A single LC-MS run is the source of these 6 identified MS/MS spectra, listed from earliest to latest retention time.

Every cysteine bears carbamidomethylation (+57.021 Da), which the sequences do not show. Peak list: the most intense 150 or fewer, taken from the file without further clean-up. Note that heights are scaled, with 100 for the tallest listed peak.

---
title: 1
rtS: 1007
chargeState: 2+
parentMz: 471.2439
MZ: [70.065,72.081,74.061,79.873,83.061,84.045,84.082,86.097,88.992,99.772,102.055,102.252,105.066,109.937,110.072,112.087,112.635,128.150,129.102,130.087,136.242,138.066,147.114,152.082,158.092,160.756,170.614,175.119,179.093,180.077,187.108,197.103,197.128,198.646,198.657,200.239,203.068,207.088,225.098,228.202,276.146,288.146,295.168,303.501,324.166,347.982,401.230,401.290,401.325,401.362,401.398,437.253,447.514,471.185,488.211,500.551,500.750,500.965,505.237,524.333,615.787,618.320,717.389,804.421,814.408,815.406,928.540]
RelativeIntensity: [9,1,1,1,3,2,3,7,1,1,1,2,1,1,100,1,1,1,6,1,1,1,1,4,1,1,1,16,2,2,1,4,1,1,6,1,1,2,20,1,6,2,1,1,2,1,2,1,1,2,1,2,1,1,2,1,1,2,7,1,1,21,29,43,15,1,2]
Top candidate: HSVISQDR
How sure: 99%
Formula: C38H64N14O14
Monoisotopic mass: 940.4726 Da
Stretches of unproven order: S5-D7
Labelled peaks:
| m/z | ion |
|---|---|
| 175.12 | y1 |
| 505.24 | y4 |
| 618.32 | y5 |
| 717.39 | y6 |
| 804.42 | y7 |
| 225.10 | b2 |
| 324.17 | b3 |
| 437.25 | b4 |
| 158.09 | y1-NH3 |
| 488.21 | y4-NH3 |
| 207.09 | b2-H2O |
| 197.10 | a2 |
| 187.11 | SV internal |
| 72.08 | imm(V) |
| 84.05 | imm(Q-NH3) |
| 86.10 | imm(L/I) |
| 110.07 | imm(H) |
| 112.09 | imm(R-NH3) |

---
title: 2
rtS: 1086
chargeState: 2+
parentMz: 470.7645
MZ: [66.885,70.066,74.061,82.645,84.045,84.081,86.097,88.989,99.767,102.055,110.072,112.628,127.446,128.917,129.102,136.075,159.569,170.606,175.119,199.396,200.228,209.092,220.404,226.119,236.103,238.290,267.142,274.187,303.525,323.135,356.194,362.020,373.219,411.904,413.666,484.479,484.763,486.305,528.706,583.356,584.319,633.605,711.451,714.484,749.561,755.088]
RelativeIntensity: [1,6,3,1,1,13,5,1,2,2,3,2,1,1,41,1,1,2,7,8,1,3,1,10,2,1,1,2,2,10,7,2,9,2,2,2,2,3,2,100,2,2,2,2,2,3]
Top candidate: DNKPLPTR
How sure: 99%
Formula: C40H69N13O13
Monoisotopic mass: 939.5138 Da
Stretches of unproven order: D1-N2, P6-T7
Labelled peaks:
| m/z | ion |
|---|---|
| 175.12 | y1 |
| 373.22 | y3 |
| 486.31 | y4 |
| 583.36 | y5 |
| 711.45 | y6 |
| 356.19 | y3-NH3 |
| 70.07 | imm(P) |
| 74.06 | imm(T) |
| 84.08 | imm(K-NH3) |
| 86.10 | imm(L/I) |

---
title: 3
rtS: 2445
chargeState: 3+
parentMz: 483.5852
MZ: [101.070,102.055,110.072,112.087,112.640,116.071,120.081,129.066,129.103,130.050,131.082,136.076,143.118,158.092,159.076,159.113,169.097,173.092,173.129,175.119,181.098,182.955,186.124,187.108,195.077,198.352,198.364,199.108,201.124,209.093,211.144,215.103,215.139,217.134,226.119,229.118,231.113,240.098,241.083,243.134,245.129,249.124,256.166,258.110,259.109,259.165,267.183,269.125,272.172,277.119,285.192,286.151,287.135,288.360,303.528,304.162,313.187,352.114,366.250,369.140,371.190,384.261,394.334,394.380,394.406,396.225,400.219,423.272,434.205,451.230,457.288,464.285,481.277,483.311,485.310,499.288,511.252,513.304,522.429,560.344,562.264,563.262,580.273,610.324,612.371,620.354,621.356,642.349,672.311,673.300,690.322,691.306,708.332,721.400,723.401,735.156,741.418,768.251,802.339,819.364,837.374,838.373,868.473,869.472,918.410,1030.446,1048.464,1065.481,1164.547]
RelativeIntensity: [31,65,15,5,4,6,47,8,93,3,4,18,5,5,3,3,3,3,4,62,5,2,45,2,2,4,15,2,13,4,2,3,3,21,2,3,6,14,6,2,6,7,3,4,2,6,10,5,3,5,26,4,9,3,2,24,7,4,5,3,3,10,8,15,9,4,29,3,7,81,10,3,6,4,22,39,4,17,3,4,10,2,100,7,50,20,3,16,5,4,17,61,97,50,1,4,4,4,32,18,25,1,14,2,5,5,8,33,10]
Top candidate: VGKVDIEQEFER
How sure: 99%
Formula: C63H101N17O22
Monoisotopic mass: 1447.7307 Da
Stretches of unproven order: V1-K3
Labelled peaks:
| m/z | ion |
|---|---|
| 175.12 | y1 |
| 304.16 | y2 |
| 451.23 | y3 |
| 226.12 | y3 2+ |
| 580.27 | y4 |
| 708.33 | y5 |
| 837.37 | y6 |
| 1065.48 | y8 |
| 1164.55 | y9 |
| 285.19 | b3 |
| 384.26 | b4 |
| 499.29 | b5 |
| 612.37 | b6 |
| 741.42 | b7 |
| 158.09 | y1-NH3 |
| 286.15 | y2-H2O |
| 287.14 | y2-NH3 |
| 434.21 | y3-NH3 |
| 562.26 | y4-H2O |
| 690.32 | y5-H2O |
| 691.31 | y5-NH3 |
| 819.36 | y6-H2O |
| 1048.46 | y8-NH3 |
| 267.18 | b3-H2O |
| 366.25 | b4-H2O |
| 481.28 | b5-H2O |
| 723.40 | b7-H2O |
| 129.10 | a2 |
| 186.12 | GK internal |
| 187.11 | VD-CO internal |
| 201.12 | DI-CO internal |
| 215.10 | VD internal |
| 215.14 | IE-CO internal |
| 229.12 | DI internal |
| 240.10 | EQ-H2O internal |
| 243.13 | IE internal |
| 249.12 | EF-CO internal |
| 258.11 | EQ internal |
| 259.11 | EF-H2O internal |
| 277.12 | EF internal |
| 371.19 | IEQ internal |
| 400.22 | GKVD internal |
| 101.07 | imm(Q) |
| 102.06 | imm(E) |
| 112.09 | imm(R-NH3) |
| 120.08 | imm(F) |
| 838.37 | y6 isotope |

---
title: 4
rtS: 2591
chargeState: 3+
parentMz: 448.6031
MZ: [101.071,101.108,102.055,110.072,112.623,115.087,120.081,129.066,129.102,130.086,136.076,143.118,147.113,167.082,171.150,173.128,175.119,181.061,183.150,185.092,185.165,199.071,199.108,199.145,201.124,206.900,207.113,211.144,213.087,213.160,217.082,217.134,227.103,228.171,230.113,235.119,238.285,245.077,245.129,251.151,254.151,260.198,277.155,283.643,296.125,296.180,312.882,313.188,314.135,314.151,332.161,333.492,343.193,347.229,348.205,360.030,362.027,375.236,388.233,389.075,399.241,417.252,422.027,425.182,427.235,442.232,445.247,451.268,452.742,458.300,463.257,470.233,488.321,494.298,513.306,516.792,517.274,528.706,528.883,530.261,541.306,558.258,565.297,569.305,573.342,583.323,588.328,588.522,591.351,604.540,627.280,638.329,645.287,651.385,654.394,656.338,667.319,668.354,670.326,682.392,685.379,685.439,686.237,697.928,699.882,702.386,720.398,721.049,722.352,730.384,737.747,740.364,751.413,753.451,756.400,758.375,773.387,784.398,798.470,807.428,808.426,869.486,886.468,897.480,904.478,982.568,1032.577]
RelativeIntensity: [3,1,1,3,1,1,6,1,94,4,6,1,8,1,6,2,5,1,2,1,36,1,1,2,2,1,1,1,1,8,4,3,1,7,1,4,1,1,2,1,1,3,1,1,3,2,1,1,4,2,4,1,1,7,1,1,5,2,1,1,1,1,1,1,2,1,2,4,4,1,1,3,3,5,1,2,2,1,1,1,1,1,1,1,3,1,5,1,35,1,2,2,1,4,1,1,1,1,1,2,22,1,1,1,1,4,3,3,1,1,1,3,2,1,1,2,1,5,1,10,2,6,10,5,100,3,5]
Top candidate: IVVKPSEPFSLK
How sure: 99%
Formula: C64H106N14O17
Monoisotopic mass: 1342.7860 Da
Stretches of unproven order: I1-V2
Labelled peaks:
| m/z | ion |
|---|---|
| 147.11 | y1 |
| 260.20 | y2 |
| 347.23 | y3 |
| 494.30 | y4 |
| 591.35 | y5 |
| 296.18 | y5 2+ |
| 720.40 | y6 |
| 807.43 | y7 |
| 904.48 | y8 |
| 452.74 | y8 2+ |
| 1032.58 | y9 |
| 516.79 | y9 2+ |
| 213.16 | b2 |
| 753.45 | b7 |
| 129.10 | y1-H2O |
| 130.09 | y1-NH3 |
| 573.34 | y5-H2O |
| 702.39 | y6-H2O |
| 886.47 | y8-H2O |
| 185.17 | a2 |
| 167.08 | PS-H2O internal |
| 171.15 | VV-CO internal |
| 173.13 | SL-CO internal |
| 185.09 | PS internal |
| 199.07 | SE-H2O internal |
| 199.11 | EP-CO internal |
| 199.15 | VV internal |
| 201.12 | SL internal |
| 217.08 | SE internal |
| 217.13 | PF-CO internal |
| 227.10 | EP internal |
| 228.17 | VK internal |
| 245.13 | PF internal |
| 296.13 | PSE-H2O internal |
| 313.19 | KPS internal |
| 314.14 | PSE internal |
| 314.15 | PFS-H2O internal |
| 332.16 | PFS internal |
| 442.23 | KPSE internal |
| 445.25 | PFSL internal |
| 558.26 | PSEPF internal |
| 645.29 | PSEPFS internal |
| 101.11 | imm(K) |
| 102.06 | imm(E) |
| 120.08 | imm(F) |
| 808.43 | y7 isotope |
Likely co-fragmented peptide: VLSRPEVSQLPHIYR/4 at m/z 449.26, with y1 175.12, y3 451.27, y4 588.33, b6 682.39, y5 685.38

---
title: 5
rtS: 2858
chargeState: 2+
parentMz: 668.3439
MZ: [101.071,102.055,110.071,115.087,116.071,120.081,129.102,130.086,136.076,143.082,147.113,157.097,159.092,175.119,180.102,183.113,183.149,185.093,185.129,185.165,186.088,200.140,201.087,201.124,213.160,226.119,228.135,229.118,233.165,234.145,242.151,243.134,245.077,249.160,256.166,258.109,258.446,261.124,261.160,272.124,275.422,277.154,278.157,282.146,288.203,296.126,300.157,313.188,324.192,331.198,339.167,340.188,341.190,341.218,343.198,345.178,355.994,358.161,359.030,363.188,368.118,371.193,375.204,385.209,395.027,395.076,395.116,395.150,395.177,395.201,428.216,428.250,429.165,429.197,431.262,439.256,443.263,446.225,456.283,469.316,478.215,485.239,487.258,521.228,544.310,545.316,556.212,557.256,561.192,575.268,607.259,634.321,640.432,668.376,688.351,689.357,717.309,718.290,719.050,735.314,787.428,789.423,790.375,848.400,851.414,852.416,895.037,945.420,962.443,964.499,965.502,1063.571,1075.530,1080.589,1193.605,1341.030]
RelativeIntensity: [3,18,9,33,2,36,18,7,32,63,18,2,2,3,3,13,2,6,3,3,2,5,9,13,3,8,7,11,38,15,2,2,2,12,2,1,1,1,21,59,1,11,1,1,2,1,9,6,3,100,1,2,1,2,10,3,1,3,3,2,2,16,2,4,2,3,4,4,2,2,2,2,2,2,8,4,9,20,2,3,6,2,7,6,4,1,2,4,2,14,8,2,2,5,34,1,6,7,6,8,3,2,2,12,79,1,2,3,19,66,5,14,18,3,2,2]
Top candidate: IFINIQEDESK
How sure: 99%
Formula: C59H94N14O21
Monoisotopic mass: 1334.6718 Da
Stretches of unproven order: I1-F2
Labelled peaks:
| m/z | ion |
|---|---|
| 147.11 | y1 |
| 234.15 | y2 |
| 363.19 | y3 |
| 478.22 | y4 |
| 607.26 | y5 |
| 735.31 | y6 |
| 848.40 | y7 |
| 962.44 | y8 |
| 1075.53 | y9 |
| 261.16 | b2 |
| 129.10 | y1-H2O |
| 130.09 | y1-NH3 |
| 345.18 | y3-H2O |
| 717.31 | y6-H2O |
| 718.29 | y6-NH3 |
| 945.42 | y8-NH3 |
| 233.17 | a2 |
| 341.22 | INI internal |
| 375.20 | FIN internal |
| 485.24 | NIQE internal |
| 101.07 | imm(Q) |
| 102.06 | imm(E) |
| 120.08 | imm(F) |
Likely co-fragmented peptide: AAEVLYLEDPSK/2 at m/z 667.85, with b2 143.08, b3 272.12, y3 331.20, b4 371.19, y4 446.23, y5 575.27, y6 688.35, y7 851.41, y8 964.50, y9 1063.57

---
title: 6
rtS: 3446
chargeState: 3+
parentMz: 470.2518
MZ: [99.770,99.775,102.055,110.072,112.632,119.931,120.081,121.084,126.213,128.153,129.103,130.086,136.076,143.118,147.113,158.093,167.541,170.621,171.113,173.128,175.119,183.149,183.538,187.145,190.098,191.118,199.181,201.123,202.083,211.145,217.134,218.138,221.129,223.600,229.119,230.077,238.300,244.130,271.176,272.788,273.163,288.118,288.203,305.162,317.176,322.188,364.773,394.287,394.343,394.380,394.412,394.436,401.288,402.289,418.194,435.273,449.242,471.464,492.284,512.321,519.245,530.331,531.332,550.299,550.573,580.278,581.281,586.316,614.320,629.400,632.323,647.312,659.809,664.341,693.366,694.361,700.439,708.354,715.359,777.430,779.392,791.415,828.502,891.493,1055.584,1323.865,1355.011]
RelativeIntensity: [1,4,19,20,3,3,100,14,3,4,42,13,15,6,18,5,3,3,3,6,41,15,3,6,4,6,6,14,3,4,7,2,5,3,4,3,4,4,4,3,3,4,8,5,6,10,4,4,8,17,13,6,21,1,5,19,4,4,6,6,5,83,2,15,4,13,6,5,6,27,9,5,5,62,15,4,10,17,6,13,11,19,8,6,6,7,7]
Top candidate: SSKDTILNDLFR
How sure: 99%
Formula: C61H101N17O21
Monoisotopic mass: 1407.7358 Da
Stretches of unproven order: S1-D4
Labelled peaks:
| m/z | ion |
|---|---|
| 175.12 | y1 |
| 322.19 | y2 |
| 435.27 | y3 |
| 550.30 | y4 |
| 664.34 | y5 |
| 777.43 | y6 |
| 418.19 | b4 |
| 519.25 | b5 |
| 632.32 | b6 |
| 158.09 | y1-NH3 |
| 305.16 | y2-NH3 |
| 647.31 | y5-NH3 |
| 614.32 | b6-H2O |
| 120.08 | imm(F) |
| 121.08 | imm(F) isotope |

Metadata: Taxonomy: Schistosoma mansoni. Conditions of this sample: material: esophageal fragment; time: adult, 45 days after mouse infection. Proteins were proteolysed with trypsin.